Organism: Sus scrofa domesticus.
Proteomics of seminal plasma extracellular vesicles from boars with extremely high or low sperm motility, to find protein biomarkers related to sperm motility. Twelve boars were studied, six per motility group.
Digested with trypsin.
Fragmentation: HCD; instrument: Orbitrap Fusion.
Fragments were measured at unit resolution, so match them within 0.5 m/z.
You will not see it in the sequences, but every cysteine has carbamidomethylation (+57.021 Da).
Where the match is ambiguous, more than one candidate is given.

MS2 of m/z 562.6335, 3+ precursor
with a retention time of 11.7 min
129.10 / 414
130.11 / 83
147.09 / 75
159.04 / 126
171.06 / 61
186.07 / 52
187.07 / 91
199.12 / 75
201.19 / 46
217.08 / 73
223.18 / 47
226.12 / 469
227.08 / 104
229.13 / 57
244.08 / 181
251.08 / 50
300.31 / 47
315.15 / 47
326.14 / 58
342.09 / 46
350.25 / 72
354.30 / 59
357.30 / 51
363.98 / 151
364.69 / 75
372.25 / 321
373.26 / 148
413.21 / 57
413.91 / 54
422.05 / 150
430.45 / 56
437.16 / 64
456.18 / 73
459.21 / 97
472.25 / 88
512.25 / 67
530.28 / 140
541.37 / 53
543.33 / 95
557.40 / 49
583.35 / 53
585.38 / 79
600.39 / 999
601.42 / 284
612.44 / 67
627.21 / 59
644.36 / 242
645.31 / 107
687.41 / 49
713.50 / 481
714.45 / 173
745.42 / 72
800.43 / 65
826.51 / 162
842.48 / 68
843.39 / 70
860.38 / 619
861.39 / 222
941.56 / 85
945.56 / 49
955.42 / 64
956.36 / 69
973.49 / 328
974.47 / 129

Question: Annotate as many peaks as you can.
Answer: 147.09 = y1; 372.25 = y3; 543.33 = y5; 600.39 = y6; 713.50 = y7; 357.30 = y7^2; 826.51 = y8; 413.91 = y8^2; 941.56 = y9; 186.07 = b2; 459.21 = b5; 530.28 = b6; 644.36 = b7; 745.42 = b8; 860.38 = b9; 973.49 = b10; 354.30 = y3-H2O; 583.35 = y6-NH3; 512.25 = b6-H2O; 843.39 = b9-NH3; 955.42 = b10-H2O; 229.13 = a3; 129.10 = y1-H2O or b3^2; 601.42 = y6 M+1; 645.31 = b7 M+1; 714.45 = y7 M+1; 861.39 = b9 M+1; 974.47 = b10 M+1

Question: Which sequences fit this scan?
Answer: KGASDANTDLIGGNPKK
How sure: 98%

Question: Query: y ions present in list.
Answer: y1, y3, y5, y6, y7, y8 and y9.

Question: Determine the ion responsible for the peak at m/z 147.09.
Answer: m/z 147.09, ion y1, the last residue (K), charge 1+.